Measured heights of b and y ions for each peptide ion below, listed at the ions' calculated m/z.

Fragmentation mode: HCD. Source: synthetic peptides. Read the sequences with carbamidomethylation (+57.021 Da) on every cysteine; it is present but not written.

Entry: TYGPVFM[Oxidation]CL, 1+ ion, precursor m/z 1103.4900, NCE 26
m=292.13 h=0.18 "y2"
m=439.17 h=0.29 "y3"
m=518.26 h=0.09 "b5"
m=586.24 h=0.45 "y4"
m=665.33 h=0.08 "b6"
m=782.36 h=0.49 "y6"
m=812.36 h=0.19 "b7"
m=839.38 h=1.00 "y7"
m=972.40 h=0.12 "b8"
m=1002.44 h=0.06 "y8"

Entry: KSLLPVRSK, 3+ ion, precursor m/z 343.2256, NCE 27
m=147.11 h=0.01 "y1"
m=216.13 h=0.02 "b2"
m=234.14 h=0.01 "y2"
m=270.18 h=0.01 "b5²⁺"
m=293.69 h=0.32 "y5²⁺"
m=329.22 h=0.12 "b3"
m=350.23 h=0.12 "y6²⁺"
m=390.25 h=0.07 "y3"
m=406.77 h=0.01 "y7²⁺"
m=441.28 h=0.03 "b8²⁺"
m=442.30 h=0.07 "b4"
m=450.29 h=0.15 "y8²⁺"
m=489.31 h=0.13 "y4"
m=586.37 h=1.00 "y5"
m=699.45 h=0.15 "y6"

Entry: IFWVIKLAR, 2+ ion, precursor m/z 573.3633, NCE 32
m=175.12 h=0.17 "y1"
m=246.16 h=0.06 "y2"
m=261.16 h=0.31 "b2"
m=300.71 h=0.02 "y5²⁺"
m=350.25 h=0.06 "y6²⁺"
m=359.24 h=0.15 "y3"
m=443.29 h=0.82 "y7²⁺"
m=447.24 h=0.26 "b3"
m=487.34 h=0.35 "y4"
m=516.82 h=0.49 "y8²⁺"
m=546.31 h=0.10 "b4"
m=600.42 h=0.79 "y5"
m=699.49 h=0.72 "y6"
m=885.57 h=1.00 "y7"
m=900.57 h=0.02 "b7"
m=1032.64 h=0.16 "y8"

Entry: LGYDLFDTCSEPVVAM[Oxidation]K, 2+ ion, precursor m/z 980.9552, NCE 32
m=147.11 h=0.16 "y1"
m=171.11 h=0.18 "b2"
m=294.15 h=0.43 "y2"
m=334.18 h=0.10 "b3"
m=365.19 h=0.87 "y3"
m=449.20 h=0.99 "b4"
m=464.25 h=0.59 "y4"
m=562.29 h=0.19 "b5"
m=660.37 h=1.00 "y6"
m=709.36 h=0.06 "b6"
m=789.42 h=0.09 "y7"
m=824.38 h=0.05 "b7"
m=876.45 h=0.32 "y8"
m=1036.48 h=0.27 "y9"
m=1137.53 h=0.27 "y10"
m=1252.55 h=0.50 "y11"
m=1301.54 h=0.06 "b11"
m=1399.62 h=0.38 "y12"
m=1512.71 h=0.11 "y13"